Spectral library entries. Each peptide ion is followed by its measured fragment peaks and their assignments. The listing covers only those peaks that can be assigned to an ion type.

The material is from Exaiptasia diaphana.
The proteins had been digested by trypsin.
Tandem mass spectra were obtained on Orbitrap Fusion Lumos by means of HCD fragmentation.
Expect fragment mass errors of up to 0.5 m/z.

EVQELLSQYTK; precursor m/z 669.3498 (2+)
```
129.16; 100 [y1-H2O]
136.14; 81 [imm. Y]
201.17; 74 [a2]
626.39; 63 [y5]
739.47; 57 [y6]
147.17; 45 [y1]
981.60; 39 [y8]
852.56; 38 [y7]
339.24; 36 [b3-H2O]
229.15; 30 [b2]
910.52; 29 [b8-NH3]
781.47; 29 [b7-H2O]
539.34; 27 [y4]
393.19; 26 [y3-H2O]
411.27; 25 [y3]
```
Estimated confidence: 99%

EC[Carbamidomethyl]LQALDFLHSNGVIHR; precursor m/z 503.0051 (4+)
```
120.11; 100 [imm. F]
460.39; 93 [y8²⁺]
782.46; 90 [y7]
647.88; 84 [y11²⁺]
590.54; 78 [y10²⁺]
175.16; 66 [y1]
425.28; 65 [y3]
919.49; 54 [y8]
704.55; 54 [y12²⁺]
739.81; 47 [y13²⁺]
403.21; 45 [b3]
695.46; 45 [y6]
451.45; 44 [y8-H2O²⁺]
517.09; 44 [y9²⁺]
385.24; 43 [b3-H2O]
783.47; 42 [y7 iso1]
213.24; 41 [y3²⁺]
602.28; 40 [b5]
513.30; 40 [b4-H2O]
290.09; 39 [b2]
312.21; 37 [y2]
581.54; 34 [y5 or y10-H2O²⁺]
```
Estimated confidence: 99%

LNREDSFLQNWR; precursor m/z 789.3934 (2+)
```
950.52; 100 [y7]
628.34; 92 [b5]
175.19; 71 [y1]
951.49; 64 [y7 iso1]
780.71; 50 [prec-H2O²⁺]
159.11; 42 [imm. W]
629.36; 39 [b5 iso1]
975.54; 35 [b8]
1194.62; 34 [y9]
716.42; 33 [y5]
120.14; 33 [imm. F]
862.50; 32 [b7]
1217.66; 32 [b10]
1195.63; 32 [y9 iso1]
344.28; 32 [y2-NH3]
361.29; 31 [y2]
228.21; 29 [b2]
1065.59; 29 [y8]
603.47; 28 [y4]
1218.64; 27 [b10 iso1]
384.29; 26 [b3]
976.56; 24 [b8 iso1]
475.33; 22 [y3]
458.30; 21 [y3-NH3]
947.60; 20 [a8]
715.44; 20 [b6]
158.10; 19 [y1-NH3]
367.22; 19 [b3-NH3]
1066.54; 19 [y8 iso1]
```
Estimated confidence: 99%